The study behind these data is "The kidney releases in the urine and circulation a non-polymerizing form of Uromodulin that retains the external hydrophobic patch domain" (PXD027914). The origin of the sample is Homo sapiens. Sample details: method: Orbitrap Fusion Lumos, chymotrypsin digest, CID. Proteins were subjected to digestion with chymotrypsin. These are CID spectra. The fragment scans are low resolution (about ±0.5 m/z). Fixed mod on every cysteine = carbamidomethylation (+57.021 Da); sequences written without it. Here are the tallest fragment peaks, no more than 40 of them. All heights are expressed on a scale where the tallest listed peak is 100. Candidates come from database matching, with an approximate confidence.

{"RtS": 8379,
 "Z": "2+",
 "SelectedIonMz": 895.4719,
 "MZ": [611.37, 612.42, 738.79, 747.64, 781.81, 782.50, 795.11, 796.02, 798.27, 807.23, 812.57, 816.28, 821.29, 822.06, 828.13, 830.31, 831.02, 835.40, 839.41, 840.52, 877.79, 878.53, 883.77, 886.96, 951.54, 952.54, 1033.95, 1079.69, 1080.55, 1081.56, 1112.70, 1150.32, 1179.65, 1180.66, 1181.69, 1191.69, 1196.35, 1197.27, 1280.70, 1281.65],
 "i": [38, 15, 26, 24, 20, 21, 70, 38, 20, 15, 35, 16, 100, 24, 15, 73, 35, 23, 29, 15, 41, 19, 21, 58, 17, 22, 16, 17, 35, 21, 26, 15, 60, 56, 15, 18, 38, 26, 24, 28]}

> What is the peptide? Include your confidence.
{"GGLPRLEDLEVTGSSFL": "99%"}

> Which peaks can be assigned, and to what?
b11 (1179.65); precursor-H2O^2+ (886.96); b11 iso1 (1180.66); y6 (611.37); b10 (1080.55); y8 (839.41); b12 (1280.70); y9 (952.54); b10 iso1 (1081.56); b9 (951.54); y8 iso1 (840.52); y6 iso1 (612.42)